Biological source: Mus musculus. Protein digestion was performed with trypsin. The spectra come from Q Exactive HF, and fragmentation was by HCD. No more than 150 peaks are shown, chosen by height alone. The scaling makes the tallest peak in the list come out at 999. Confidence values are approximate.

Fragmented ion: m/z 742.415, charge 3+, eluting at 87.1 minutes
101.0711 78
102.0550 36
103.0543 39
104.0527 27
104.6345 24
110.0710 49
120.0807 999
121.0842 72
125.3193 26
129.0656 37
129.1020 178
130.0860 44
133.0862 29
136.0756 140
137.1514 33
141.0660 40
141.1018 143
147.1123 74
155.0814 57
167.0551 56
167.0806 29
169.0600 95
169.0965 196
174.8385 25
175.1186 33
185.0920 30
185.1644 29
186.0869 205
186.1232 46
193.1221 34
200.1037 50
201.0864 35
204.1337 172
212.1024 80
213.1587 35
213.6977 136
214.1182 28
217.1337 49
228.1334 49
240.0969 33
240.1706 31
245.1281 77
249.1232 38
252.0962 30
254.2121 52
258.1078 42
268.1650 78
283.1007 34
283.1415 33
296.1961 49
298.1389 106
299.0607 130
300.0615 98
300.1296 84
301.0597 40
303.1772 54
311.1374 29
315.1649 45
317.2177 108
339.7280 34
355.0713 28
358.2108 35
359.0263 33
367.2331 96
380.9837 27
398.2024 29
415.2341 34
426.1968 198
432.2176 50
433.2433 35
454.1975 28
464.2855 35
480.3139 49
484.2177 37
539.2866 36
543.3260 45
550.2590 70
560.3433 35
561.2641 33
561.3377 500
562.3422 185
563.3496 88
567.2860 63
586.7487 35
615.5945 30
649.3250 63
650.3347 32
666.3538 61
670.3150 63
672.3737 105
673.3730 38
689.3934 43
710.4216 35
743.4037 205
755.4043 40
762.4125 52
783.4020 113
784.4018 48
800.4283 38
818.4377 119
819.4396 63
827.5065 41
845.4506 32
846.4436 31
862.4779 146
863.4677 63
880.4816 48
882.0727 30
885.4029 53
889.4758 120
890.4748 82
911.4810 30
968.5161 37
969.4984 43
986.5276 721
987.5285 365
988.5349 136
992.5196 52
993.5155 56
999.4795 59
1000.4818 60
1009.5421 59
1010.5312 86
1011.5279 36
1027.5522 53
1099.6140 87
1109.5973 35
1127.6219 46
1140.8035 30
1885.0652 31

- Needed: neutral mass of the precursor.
  2224.223 Da = 3 × (m/z − 1.00728).

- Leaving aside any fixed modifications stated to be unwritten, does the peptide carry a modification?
  No modifications to list.

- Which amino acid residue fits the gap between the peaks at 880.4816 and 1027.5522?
  Observed difference: 147.0706. Matching residue: phenylalanine (F). Residue mass: 147.0684.

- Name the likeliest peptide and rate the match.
  ANNPGIVLTFVLPAEQPFLGK - 99%

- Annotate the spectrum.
  147.11 is y_1 | 204.13 is y_2 | 317.22 is y_3 | 464.29 is y_4 | 561.34 is y_5 | 689.39 is y_6 | 818.44 is y_7 | 889.48 is y_8 | 986.53 is y_9 | 1099.61 is y_10 | 186.09 is b_2 | 300.13 is b_3 | 567.29 is b_6 | 666.35 is b_7 | 880.48 is b_9 | 1027.55 is b_10 | 129.10 is y_1-H2O | 130.09 is y_1-NH3 | 186.12 is y_2-H2O | 672.37 is y_6-NH3 | 800.43 is y_7-H2O | 968.52 is y_9-H2O | 969.50 is y_9-NH3 | 169.06 is b_2-NH3 | 283.10 is b_3-NH3 | 550.26 is b_6-NH3 | 649.33 is b_7-NH3 | 762.41 is b_8-NH3 | 862.48 is b_9-H2O | 863.47 is b_9-NH3 | 1009.54 is b_10-H2O | 1010.53 is b_10-NH3 | 1109.60 is b_11-NH3 | 141.10 is int PA-CO | 155.08 is int PG | 169.10 is int PA | 185.16 is int IV-CO | 201.09 is int AE | 212.10 is int NP | 213.16 is int IV | 217.13 is int PF-CO | 240.10 is int EQ-H2O | 245.13 is int PF | 249.12 is int TF | 258.11 is int EQ | 268.17 is int PGI | 298.14 is int PAE | 358.21 is int PFL | 367.23 is int PGIV | 415.23 is int PFLG | 426.20 is int PAEQ | 480.31 is int PGIVL | 670.32 is int PAEQPF | 101.07 is Imm-Q | 102.06 is Imm-E | 120.08 is Imm-F | 121.08 is Imm-F isotope | 562.34 is y_5 isotope | 563.35 is y_5 2nd isotope | 673.37 is y_6-NH3 isotope | 819.44 is y_7 isotope | 890.47 is y_8 isotope | 987.53 is y_9 isotope | 988.53 is y_9 2nd isotope | 1011.53 is b_10-NH3 isotope

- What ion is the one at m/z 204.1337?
  The ion observed at m/z 204.1337 is y_2. It represents the last 2 residues (GK), charge 1+.

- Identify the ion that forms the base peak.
  The ion observed at m/z 120.0807 is Imm-F. It represents the immonium ion of phenylalanine.

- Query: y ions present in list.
  y1, y2, y3, y4, y5, y6, y7, y8, y9 and y10.